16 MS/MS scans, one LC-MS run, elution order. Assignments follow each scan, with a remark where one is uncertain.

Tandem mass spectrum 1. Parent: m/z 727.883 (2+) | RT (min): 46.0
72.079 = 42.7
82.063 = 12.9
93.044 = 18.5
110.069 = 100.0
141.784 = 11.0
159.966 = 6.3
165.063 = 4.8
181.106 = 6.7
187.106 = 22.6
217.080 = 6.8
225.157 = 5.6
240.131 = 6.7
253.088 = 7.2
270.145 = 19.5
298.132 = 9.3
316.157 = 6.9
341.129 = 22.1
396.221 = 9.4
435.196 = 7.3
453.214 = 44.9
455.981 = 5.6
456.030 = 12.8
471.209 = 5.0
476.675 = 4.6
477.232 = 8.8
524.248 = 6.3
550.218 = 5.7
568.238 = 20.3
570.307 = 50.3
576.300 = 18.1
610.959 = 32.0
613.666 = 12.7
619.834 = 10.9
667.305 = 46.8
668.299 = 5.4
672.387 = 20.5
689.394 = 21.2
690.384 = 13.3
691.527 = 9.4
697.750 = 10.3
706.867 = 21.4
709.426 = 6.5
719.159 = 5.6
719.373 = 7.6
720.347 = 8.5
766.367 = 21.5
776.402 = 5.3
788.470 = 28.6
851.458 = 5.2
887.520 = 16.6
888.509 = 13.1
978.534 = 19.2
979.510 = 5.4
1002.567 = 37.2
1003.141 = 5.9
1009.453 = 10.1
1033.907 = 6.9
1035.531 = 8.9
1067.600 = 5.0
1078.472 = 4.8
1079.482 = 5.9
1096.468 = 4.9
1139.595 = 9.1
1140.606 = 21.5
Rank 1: SQ[Deamidated]VHDVVLVGGSTR, probability 0.98
Ions assigned: 110.069 (imm H), 570.307 (y11²⁺), 667.305 (b6), 453.214 (b4), 72.079 (imm V), 1002.567 (y10), 788.470 (y8), 766.367 (b7), 689.394 (y7), 568.238 (b5), 978.534 (b9), 576.300 (y6), 887.520 (y9), 619.834 (y12²⁺), 298.132 (b3-H2O), 1139.595 (y11), 1035.531 (b10), 477.232 (y5), 719.373 (precursor-NH3²⁺), 435.196 (b4-H2O), 217.080 (b2), 550.218 (b5-H2O)

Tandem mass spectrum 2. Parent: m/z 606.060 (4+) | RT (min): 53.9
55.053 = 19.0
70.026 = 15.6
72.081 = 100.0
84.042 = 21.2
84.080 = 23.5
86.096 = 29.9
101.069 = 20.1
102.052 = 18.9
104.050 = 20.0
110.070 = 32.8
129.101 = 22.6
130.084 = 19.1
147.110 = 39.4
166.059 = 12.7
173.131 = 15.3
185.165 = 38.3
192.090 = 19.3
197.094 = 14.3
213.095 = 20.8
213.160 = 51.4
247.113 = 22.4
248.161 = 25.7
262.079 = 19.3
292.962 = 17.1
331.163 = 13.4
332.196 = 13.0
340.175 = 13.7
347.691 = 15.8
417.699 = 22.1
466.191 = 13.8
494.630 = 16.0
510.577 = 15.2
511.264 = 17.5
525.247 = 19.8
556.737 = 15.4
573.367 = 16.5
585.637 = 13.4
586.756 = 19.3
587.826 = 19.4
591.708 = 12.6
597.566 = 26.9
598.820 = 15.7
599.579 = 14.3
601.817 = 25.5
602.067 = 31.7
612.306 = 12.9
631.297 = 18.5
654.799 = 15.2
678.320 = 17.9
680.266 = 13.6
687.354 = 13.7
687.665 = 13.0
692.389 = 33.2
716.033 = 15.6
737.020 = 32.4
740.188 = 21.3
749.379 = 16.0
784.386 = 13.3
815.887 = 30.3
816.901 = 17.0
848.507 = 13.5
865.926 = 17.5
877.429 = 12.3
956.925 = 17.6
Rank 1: unidentified

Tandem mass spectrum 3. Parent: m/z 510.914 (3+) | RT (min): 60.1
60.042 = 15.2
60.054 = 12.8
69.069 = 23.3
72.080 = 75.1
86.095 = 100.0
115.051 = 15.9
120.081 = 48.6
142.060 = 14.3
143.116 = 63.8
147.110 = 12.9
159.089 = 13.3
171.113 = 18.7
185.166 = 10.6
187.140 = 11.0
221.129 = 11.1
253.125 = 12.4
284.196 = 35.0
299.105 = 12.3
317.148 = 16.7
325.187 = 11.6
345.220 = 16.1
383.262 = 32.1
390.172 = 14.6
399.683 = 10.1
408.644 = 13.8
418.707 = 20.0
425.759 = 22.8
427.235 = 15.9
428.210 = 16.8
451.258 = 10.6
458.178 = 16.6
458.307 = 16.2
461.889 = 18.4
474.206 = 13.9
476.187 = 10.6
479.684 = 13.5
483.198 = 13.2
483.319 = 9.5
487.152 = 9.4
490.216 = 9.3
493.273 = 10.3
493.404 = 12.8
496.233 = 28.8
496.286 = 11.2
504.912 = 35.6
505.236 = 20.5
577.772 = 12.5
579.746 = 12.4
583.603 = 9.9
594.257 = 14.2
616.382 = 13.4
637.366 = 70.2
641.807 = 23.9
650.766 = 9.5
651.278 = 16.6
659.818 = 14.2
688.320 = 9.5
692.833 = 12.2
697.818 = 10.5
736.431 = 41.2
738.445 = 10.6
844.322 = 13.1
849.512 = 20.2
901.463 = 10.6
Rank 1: FTQANSEVSALLGR and a calcium ion in place of two protons (+37.947 Da), position not fixed by the fragments, probability 0.30
Ions assigned: 86.095 (imm L/I), 72.080 (imm V), 120.081 (imm F), 504.912 (precursor-H2O³⁺), 284.196 (internal-LLG), 641.807 (y12²⁺), 505.236 (precursor-NH3³⁺), 461.889 (y13³⁺), 458.307 (y4), 345.220 (y3), 616.382 (y6), 577.772 (y11²⁺), 221.129 (a2)

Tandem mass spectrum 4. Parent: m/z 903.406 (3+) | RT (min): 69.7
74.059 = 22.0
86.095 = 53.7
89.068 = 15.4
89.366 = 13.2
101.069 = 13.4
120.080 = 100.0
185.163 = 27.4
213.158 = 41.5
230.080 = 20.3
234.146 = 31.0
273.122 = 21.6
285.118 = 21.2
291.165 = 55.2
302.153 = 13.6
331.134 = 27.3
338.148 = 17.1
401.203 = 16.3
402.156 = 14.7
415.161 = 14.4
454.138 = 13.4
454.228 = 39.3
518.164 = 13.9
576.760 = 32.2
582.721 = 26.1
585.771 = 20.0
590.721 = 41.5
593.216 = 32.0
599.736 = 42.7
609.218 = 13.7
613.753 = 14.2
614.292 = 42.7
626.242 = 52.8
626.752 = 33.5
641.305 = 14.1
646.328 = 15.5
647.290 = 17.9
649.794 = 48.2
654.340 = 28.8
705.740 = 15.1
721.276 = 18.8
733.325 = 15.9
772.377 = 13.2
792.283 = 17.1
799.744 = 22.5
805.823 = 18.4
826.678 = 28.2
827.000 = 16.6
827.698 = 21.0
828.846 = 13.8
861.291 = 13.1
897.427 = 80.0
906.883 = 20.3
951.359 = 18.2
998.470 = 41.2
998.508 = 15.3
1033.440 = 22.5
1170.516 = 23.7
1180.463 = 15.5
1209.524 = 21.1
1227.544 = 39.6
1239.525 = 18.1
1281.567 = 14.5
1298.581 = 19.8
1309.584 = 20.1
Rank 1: VIPGFMC[Carbamidomethyl]QGGDFTAGN[Deamidated]GTGGESIYGSK, probability 0.85
Ions assigned: 120.080 (imm F), 897.427 (y9), 291.165 (y3), 86.095 (imm L/I), 649.794 (y14²⁺), 213.158 (b2), 998.470 (y10), 1227.544 (y13), 454.228 (y4), 576.760 (y12-H2O²⁺), 593.216 (internal-PGFMC[Carbamidomethyl]), 234.146 (y2), 654.340 (y6), 185.163 (a2), 1170.516 (y12), 74.059 (y1²⁺), 1209.524 (y13-H2O), 1309.584 (b12), 585.771 (y12²⁺), 1298.581 (y14), 721.276 (internal-PGFMC[Carbamidomethyl]Q), 1239.525 (y25-H2O²⁺), 1281.567 (y14-NH3)

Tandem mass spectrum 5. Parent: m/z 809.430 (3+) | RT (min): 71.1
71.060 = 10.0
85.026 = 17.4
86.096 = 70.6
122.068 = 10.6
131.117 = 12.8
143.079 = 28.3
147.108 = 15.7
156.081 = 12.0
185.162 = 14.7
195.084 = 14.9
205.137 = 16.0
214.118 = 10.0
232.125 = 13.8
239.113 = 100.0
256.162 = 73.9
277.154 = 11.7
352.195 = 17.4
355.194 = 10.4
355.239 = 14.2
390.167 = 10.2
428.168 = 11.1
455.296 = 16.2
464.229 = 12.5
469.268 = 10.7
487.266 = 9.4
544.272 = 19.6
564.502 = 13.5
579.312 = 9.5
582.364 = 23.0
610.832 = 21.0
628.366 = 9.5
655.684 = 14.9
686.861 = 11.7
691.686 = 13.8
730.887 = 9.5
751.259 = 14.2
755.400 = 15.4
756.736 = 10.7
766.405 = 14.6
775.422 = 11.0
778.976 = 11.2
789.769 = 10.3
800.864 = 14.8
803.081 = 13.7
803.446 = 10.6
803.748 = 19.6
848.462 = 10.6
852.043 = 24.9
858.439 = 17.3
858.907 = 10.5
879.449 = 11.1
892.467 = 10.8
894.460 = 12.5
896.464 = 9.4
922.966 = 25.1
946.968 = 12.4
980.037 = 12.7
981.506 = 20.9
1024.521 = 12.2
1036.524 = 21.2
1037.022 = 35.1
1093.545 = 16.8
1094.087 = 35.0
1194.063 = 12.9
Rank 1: [Carbamyl]-VLVNIEQQSPDIAQGVHGHLTK, probability 0.35
Ions assigned: 256.162 (b2), 86.096 (imm L/I), 1037.022 (y19²⁺ isotope), 143.079 (b1), 922.966 (y17²⁺), 582.364 (b5), 1036.524 (y19²⁺), 803.748 (precursor-NH3³⁺), 352.195 (internal-HLT), 858.439 (y16²⁺), 355.239 (b3), 1024.521 (b19-H2O²⁺), 686.861 (y13²⁺), 469.268 (b4), 848.462 (y8)

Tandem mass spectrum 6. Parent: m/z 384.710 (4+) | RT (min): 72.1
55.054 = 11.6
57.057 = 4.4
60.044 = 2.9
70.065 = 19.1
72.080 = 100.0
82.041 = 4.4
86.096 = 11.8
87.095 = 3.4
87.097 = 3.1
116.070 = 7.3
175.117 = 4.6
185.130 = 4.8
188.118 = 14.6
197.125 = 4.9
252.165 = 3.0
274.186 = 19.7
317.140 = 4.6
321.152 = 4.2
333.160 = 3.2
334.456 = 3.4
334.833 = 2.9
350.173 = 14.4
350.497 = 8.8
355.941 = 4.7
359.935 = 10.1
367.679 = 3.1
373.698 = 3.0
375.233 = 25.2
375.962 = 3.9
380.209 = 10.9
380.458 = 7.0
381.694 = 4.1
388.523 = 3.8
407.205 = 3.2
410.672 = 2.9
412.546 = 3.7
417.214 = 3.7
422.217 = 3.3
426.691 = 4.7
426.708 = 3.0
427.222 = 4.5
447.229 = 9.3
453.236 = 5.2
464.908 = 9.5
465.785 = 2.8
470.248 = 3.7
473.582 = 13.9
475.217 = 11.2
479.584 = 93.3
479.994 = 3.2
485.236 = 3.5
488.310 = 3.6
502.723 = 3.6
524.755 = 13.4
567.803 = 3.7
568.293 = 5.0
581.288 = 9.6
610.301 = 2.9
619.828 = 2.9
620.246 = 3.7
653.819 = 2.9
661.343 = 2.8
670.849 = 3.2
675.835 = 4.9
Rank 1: VPTVNVSVVDLTVR, carrying a potassium ion in place of a proton (+37.956 Da) at an undetermined site, probability 0.90
Ions assigned: 72.080 (imm V), 375.233 (y3), 274.186 (y2), 70.065 (imm P), 188.118 (y3²⁺), 86.096 (imm L/I), 380.209 (precursor-H2O⁴⁺), 380.458 (precursor-NH3⁴⁺), 197.125 (b2), 175.117 (y1), 321.152 (y5²⁺), 488.310 (y4), 60.044 (imm S), 619.828 (y11²⁺), 661.343 (y12-H2O²⁺)

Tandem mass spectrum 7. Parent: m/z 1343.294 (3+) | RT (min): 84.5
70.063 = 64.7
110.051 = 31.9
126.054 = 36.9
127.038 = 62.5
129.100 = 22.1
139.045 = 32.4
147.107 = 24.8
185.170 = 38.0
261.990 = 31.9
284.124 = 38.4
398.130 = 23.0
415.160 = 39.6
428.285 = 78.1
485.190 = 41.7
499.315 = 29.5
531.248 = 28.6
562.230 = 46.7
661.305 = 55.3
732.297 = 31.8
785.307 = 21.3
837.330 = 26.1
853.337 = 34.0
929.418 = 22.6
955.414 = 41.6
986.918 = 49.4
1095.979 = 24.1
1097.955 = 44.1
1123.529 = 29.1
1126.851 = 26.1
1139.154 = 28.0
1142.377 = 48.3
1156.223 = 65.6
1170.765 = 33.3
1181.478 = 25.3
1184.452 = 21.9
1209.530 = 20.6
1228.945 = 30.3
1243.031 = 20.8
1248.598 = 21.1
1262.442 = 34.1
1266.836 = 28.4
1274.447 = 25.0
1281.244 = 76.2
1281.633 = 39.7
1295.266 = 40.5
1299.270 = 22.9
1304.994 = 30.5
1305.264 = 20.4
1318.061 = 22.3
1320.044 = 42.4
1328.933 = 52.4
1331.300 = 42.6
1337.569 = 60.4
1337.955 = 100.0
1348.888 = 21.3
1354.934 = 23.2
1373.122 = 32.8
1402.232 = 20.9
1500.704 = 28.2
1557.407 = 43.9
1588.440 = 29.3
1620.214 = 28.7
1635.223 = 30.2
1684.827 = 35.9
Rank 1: DAPMFVVGVNEHEYKPELDIVSNASC[Carbamidomethyl]TTNC[Carbamidomethyl]LAPLAK with a calcium ion in place of two protons (+37.947 Da) (unlocalised), probability 0.40
Ions assigned: 428.285 (y4), 70.063 (imm P), 661.305 (b6), 562.230 (b5), 415.160 (b4), 284.124 (b3), 732.297 (b13²⁺), 499.315 (y5), 1620.214 (b29-NH3²⁺), 1095.979 (b19-H2O²⁺), 129.100 (y1-H2O), 1248.598 (y11)

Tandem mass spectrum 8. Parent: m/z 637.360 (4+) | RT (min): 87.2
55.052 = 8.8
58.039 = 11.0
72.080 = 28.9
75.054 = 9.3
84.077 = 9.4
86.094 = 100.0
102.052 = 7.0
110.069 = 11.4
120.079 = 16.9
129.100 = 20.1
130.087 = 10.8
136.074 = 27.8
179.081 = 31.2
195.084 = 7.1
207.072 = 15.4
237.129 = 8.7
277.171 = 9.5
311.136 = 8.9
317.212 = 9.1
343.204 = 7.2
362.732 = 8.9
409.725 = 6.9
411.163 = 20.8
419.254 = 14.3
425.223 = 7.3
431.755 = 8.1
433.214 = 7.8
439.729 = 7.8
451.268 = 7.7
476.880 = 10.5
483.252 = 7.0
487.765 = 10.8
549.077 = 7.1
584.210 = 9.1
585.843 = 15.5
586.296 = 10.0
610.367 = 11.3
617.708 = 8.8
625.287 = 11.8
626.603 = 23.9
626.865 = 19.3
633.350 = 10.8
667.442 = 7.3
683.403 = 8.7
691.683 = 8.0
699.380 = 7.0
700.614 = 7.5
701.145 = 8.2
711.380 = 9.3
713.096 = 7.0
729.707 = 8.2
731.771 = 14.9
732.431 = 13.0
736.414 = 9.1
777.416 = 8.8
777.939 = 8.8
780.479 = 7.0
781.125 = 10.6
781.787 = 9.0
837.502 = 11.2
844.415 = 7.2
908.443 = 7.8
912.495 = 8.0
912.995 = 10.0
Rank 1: [Carbamyl]-YFGLDKPGLHVGIVGLGGLGHVAVK, probability 0.25; else YFGLDK[Carbamyl]PGLHVGIVGLGGLGHVAVK, probability 0.05
Localization is not certain.
Ions assigned (first sequence): 86.094 (imm L/I), 179.081 (a1), 72.080 (imm V), 136.074 (imm Y), 411.163 (b3), 120.079 (imm F), 585.843 (y24⁴⁺), 731.771 (y23³⁺), 419.254 (y9²⁺), 110.069 (imm H), 610.367 (y6), 837.502 (y9), 130.087 (y1-NH3), 586.296 (b10²⁺), 912.995 (b18²⁺ isotope), 317.212 (y3), 912.495 (b18²⁺), 549.077 (y23⁴⁺), 780.479 (y8)

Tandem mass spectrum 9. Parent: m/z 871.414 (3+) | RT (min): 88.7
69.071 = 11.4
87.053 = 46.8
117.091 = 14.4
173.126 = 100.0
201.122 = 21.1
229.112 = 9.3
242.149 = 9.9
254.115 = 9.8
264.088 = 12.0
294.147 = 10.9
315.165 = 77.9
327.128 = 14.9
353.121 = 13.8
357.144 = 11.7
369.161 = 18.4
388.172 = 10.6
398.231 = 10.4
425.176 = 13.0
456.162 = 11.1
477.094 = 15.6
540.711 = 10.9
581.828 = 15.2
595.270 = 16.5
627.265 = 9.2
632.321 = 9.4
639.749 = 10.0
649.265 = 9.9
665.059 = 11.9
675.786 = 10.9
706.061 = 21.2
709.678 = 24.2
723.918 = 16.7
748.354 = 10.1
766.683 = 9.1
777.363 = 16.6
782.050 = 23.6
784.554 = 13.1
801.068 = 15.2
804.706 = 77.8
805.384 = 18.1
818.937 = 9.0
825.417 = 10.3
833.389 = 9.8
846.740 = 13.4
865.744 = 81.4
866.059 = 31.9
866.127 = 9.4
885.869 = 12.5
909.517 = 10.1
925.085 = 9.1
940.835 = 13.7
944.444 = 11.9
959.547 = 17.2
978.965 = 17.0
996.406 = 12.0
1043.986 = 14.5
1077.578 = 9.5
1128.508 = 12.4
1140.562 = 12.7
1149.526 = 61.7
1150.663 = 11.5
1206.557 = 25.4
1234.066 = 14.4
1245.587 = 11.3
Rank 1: no peptide assigned

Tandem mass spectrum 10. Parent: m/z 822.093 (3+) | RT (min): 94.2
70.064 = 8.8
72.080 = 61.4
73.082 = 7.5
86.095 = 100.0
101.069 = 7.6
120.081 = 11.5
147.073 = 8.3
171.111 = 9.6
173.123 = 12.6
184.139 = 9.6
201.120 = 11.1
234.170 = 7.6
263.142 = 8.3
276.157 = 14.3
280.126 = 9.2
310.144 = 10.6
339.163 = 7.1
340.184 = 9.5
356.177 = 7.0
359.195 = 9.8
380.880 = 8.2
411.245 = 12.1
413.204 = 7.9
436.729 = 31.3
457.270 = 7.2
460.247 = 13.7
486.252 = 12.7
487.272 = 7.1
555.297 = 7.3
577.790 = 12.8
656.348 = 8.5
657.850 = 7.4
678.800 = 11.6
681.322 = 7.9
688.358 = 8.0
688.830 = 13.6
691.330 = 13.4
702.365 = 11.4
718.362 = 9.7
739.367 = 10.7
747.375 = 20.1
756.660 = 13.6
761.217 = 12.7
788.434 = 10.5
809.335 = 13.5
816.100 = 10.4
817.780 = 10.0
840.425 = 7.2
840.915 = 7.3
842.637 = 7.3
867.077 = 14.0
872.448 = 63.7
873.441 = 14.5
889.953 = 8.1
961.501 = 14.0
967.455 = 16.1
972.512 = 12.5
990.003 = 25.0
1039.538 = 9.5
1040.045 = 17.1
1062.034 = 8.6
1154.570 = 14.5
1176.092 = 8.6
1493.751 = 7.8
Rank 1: LGSEVTVVEFAPEIVPSLDGEVR and a sodium ion in place of a proton (+21.982 Da), position not fixed by the fragments, probability 0.90
Ions assigned: 86.095 (imm L/I), 872.448 (y8), 72.080 (imm V), 436.729 (y8²⁺), 990.003 (y18²⁺), 1040.045 (y19²⁺ isotope), 460.247 (y4), 486.252 (b5), 120.081 (imm F), 702.365 (y13²⁺), 816.100 (precursor-H2O³⁺), 171.111 (b2), 1039.538 (y19²⁺), 70.064 (imm P), 1176.092 (y22²⁺), 889.953 (y16²⁺), 688.358 (y6), 413.204 (internal-PSLD), 1493.751 (b14), 840.425 (y15²⁺)

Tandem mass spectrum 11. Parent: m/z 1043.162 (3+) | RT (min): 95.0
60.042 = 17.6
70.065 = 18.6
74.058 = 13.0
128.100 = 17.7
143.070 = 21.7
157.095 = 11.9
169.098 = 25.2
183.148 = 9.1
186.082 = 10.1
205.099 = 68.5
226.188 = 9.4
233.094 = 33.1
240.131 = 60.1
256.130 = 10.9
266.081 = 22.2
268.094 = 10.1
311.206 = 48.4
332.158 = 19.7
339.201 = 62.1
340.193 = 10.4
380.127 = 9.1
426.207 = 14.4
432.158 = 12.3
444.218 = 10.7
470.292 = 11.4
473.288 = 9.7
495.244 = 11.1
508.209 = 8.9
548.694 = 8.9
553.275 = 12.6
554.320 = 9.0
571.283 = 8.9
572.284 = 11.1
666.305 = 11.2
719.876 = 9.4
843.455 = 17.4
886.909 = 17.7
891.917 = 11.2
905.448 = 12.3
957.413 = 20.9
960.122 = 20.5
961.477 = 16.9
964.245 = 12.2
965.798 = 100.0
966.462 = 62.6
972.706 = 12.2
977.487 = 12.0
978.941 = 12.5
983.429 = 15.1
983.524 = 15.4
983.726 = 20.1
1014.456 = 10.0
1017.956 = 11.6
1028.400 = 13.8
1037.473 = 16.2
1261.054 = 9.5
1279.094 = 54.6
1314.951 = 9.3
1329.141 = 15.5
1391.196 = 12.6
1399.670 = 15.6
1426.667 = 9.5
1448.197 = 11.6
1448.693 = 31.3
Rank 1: none found

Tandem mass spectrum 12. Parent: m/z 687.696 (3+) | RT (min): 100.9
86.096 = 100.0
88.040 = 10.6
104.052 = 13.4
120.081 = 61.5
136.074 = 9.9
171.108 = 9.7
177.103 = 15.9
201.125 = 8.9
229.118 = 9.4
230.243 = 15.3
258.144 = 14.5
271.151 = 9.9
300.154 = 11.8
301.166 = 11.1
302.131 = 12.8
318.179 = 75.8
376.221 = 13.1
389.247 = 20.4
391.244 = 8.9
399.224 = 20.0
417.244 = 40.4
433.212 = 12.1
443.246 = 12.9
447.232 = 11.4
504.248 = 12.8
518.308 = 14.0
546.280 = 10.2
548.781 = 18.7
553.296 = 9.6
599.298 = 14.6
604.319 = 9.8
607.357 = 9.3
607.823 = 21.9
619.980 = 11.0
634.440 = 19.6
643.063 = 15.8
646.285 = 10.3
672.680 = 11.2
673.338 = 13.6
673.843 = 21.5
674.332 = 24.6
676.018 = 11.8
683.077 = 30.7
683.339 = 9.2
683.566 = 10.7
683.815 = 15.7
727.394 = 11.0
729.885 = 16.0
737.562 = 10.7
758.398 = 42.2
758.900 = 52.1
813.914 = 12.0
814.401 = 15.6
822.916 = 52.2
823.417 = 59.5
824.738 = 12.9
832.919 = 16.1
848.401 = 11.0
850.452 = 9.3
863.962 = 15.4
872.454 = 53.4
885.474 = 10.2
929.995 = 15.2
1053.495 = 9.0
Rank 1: FGIVEGLMT[Formyl]TVHSITATQK, probability 0.20; else FGIVEGLMTT[Formyl]VHSITATQK, probability 0.20
Localization is not certain.
Ions assigned (first sequence): 86.096 (imm L/I), 318.179 (b3), 120.081 (imm F), 823.417 (y15²⁺ isotope), 872.454 (y16²⁺), 822.916 (y15²⁺), 758.900 (y14²⁺ isotope), 758.398 (y14²⁺), 417.244 (b4), 607.823 (y11²⁺), 673.843 (y12²⁺ isotope), 399.224 (internal-GIVE), 729.885 (y13²⁺), 177.103 (a2), 814.401 (y15-NH3²⁺), 599.298 (y11-NH3²⁺), 258.144 (y2-NH3), 673.338 (y12²⁺), 104.052 (imm M), 376.221 (y3), 443.246 (y8²⁺), 813.914 (y15-H2O²⁺), 300.154 (internal-EGL), 885.474 (y8), 229.118 (internal-VE), 201.125 (internal-TV)

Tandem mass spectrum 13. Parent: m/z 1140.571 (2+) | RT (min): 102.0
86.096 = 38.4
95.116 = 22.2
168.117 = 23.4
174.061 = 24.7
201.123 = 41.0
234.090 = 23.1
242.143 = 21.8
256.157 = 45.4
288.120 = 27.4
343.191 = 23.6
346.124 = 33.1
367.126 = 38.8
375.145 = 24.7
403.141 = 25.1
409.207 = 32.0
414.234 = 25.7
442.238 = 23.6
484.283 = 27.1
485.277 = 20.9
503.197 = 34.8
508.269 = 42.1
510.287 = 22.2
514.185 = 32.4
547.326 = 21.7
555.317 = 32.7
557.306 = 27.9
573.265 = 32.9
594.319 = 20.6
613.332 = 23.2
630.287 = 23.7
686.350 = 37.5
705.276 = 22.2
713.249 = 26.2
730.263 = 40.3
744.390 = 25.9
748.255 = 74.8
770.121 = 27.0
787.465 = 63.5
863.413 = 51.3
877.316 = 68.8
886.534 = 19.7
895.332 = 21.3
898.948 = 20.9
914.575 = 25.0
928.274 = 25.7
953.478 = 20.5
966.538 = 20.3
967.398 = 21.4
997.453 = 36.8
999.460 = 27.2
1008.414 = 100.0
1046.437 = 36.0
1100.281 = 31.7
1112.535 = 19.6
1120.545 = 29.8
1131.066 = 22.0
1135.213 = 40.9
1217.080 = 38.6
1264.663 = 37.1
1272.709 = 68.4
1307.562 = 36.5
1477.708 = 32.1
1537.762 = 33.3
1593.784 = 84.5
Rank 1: [Formyl]-SGETEDTFIADLSVGLATGQIK, probability 0.30
Ions assigned: 1008.414 (b9), 748.255 (b7), 877.316 (b8-H2O), 1272.709 (y13), 787.465 (y8), 86.096 (imm L/I), 1307.562 (b12), 346.124 (internal-TED), 288.120 (internal-GET), 403.141 (b4), 895.332 (b8), 886.534 (y9)

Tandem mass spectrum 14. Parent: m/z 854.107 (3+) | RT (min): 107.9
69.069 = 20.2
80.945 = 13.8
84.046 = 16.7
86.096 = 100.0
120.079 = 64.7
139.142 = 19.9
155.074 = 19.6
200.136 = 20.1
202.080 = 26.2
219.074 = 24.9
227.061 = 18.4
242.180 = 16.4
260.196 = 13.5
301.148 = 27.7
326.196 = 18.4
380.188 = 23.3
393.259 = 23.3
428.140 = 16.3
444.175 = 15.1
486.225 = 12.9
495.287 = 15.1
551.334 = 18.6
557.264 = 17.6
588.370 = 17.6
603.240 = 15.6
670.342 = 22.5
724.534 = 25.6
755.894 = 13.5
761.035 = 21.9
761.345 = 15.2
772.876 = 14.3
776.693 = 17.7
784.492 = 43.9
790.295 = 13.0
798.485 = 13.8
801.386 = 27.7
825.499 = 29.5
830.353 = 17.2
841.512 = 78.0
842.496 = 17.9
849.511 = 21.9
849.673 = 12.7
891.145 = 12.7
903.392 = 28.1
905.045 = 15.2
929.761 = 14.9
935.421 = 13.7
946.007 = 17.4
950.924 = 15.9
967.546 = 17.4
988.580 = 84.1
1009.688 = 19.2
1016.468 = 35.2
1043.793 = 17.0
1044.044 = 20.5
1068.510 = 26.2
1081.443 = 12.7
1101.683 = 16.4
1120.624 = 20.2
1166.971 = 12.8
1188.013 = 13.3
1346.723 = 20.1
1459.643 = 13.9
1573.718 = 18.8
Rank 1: SNVQDDMLIAQDEIFGPVQSILK, probability 0.99
Ions assigned: 86.096 (imm L/I), 988.580 (y9), 841.512 (y8), 120.079 (imm F), 784.492 (y7), 1016.468 (b9), 903.392 (b8), 301.148 (b3), 202.080 (b2), 551.334 (y10²⁺), 588.370 (y5), 84.046 (imm E-H2O), 1101.683 (y10), 1459.643 (b13), 260.196 (y2), 790.295 (b7)

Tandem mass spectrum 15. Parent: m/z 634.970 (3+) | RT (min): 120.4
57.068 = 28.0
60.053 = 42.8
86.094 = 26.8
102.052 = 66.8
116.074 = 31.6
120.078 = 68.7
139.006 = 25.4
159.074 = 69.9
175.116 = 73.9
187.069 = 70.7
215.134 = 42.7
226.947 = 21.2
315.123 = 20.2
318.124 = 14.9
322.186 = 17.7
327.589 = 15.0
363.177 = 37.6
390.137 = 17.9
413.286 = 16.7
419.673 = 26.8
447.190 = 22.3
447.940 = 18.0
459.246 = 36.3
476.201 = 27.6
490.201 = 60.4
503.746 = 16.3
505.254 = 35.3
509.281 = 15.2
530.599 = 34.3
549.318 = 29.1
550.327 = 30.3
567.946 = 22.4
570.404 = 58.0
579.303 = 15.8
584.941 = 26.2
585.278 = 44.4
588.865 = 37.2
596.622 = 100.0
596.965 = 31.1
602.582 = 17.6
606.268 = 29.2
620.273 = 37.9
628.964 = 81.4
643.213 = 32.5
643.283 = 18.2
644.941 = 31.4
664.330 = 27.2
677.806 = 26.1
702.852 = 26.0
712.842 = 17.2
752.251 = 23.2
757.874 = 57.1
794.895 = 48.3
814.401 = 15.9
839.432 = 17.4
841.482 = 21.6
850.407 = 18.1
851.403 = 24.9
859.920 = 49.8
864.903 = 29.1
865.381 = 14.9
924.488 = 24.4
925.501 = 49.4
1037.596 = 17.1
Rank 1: DAEGQDVLLFIDNIFR + a potassium ion in place of a proton (+37.956 Da) (site open), probability 0.40
Ions assigned: 596.622 (y15³⁺), 628.964 (precursor-H2O³⁺), 175.116 (y1), 187.069 (b2), 159.074 (a2), 120.078 (imm F), 549.318 (y4), 664.330 (y5), 86.094 (imm L/I), 924.488 (y7), 850.407 (y14-NH3²⁺), 322.186 (y2), 1037.596 (y8)

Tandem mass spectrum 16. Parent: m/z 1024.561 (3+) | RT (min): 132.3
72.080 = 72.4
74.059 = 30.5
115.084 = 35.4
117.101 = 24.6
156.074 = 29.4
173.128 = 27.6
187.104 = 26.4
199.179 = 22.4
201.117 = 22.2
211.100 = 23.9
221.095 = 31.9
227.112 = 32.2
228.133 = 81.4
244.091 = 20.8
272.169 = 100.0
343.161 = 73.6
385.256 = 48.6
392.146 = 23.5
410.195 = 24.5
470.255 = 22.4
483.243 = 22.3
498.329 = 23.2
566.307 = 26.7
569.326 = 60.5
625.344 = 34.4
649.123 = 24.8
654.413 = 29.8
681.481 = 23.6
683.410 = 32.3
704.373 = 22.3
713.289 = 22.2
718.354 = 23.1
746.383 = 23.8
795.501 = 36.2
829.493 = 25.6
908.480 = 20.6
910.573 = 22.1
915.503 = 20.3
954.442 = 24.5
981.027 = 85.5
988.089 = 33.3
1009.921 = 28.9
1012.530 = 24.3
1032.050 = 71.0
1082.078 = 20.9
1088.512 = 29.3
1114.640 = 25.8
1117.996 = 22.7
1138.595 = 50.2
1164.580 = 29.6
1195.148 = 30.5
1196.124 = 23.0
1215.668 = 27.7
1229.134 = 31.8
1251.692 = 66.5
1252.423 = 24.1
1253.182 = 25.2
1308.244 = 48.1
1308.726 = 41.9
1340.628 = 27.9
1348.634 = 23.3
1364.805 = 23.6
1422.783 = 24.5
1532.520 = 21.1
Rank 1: VQDLLLLDVTPLSLGIETAGGVMTVLIPR + a calcium ion in place of two protons (+37.947 Da) (site open), probability 0.20; else VQDLLLLDVTPLSLGLETAGGVMTVLIPR with a calcium ion in place of two protons (+37.947 Da); the site is not settled, probability 0.20
The sequence fits with Ile and with Leu.
Ions assigned (first sequence): 272.169 (y2), 228.133 (b2), 343.161 (b3), 72.080 (imm V), 1032.050 (y20²⁺), 569.326 (b5), 385.256 (y3), 1308.726 (y25²⁺), 795.501 (b7), 74.059 (imm T), 829.493 (y7), 1422.783 (y27²⁺)

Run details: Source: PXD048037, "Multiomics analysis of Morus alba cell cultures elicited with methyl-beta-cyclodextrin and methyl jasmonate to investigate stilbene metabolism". Source species: Morus alba. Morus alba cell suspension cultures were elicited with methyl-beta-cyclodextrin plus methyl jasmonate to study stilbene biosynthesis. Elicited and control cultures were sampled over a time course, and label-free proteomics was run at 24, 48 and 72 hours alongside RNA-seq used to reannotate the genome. The sample: material: suspension culture cells; extract: total protein, phenol extraction, tryptic digest; time: 72 h. The digest was prepared with trypsin. Acquisition details: instrument 6550 iFunnel Q-TOF LC/MS, fragmentation CID.